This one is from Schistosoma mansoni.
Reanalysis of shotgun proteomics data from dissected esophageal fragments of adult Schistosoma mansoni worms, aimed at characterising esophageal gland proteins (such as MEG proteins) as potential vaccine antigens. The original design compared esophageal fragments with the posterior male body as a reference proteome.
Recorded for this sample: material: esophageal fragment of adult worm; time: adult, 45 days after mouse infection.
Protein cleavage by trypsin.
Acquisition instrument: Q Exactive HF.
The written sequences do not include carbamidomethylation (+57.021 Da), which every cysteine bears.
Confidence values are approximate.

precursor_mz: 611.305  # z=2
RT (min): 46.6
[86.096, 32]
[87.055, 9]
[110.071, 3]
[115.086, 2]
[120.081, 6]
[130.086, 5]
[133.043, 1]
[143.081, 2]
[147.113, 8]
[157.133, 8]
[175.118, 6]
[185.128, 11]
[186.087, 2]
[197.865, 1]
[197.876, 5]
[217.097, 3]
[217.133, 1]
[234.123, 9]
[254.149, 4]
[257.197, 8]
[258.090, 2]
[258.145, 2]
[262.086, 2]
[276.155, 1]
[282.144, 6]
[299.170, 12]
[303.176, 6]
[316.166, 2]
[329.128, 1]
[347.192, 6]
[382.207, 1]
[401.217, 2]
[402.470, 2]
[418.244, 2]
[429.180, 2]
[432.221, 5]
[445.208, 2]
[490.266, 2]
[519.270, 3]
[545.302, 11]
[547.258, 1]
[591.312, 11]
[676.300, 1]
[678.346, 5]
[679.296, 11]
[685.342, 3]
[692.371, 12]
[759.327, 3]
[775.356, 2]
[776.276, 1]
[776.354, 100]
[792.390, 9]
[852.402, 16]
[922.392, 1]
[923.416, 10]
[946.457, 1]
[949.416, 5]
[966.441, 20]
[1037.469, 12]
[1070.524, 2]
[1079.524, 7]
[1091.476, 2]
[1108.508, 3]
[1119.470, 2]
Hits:
* AALNCFIEQR, 0.99
Calculated monoisotopic mass: 1220.5972 Da; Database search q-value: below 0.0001; Stretches of unproven order: none
Fragment ions: 86.096 (Imm-L/I) | 87.055 (Imm-N) | 115.086 (a_2) | 120.081 (Imm-F) | 133.043 (Imm-C(cam)) | 143.081 (b_2) | 175.118 (y_1) | 299.170 (internal-ALN) | 303.176 (y_2) | 432.221 (y_3) | 545.302 (y_4) | 692.371 (y_5) | 852.402 (y_6) | 949.416 (y_7-NH3) | 966.441 (y_7) | 1079.524 (y_8)